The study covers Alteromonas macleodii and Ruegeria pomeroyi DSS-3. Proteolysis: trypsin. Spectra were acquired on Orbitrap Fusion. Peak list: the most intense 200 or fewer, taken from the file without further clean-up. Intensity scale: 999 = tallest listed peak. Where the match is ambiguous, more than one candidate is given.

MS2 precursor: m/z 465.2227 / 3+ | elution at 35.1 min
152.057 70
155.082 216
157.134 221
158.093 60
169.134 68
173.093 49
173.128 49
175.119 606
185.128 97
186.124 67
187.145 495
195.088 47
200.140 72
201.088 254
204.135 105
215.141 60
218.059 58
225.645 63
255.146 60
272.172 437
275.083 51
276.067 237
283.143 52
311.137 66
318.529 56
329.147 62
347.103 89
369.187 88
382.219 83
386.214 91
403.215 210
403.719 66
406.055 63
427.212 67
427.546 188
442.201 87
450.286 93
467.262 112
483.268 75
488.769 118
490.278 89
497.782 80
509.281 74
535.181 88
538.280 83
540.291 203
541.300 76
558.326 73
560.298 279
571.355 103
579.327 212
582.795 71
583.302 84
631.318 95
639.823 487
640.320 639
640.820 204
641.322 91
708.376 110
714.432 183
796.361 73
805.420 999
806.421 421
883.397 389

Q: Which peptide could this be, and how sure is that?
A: {"GGC(+57.02)DAKPEEFKR": "firm"}

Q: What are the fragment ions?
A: {"805.420": "y6", "640.320": "y10²⁺", "175.119": "y1", "806.421": "y6 iso1", "560.298": "y9²⁺", "579.327": "y4", "403.215": "y6²⁺", "640.820": "y10²⁺ iso1", "467.262": "y7²⁺", "708.376": "y5", "450.286": "y3", "641.322": "y10²⁺ iso2", "347.103": "internal C(+57.02)DA", "427.212": "y10³⁺", "403.719": "y6²⁺ iso1", "225.645": "y3²⁺", "158.093": "y1-NH3", "275.083": "b3"}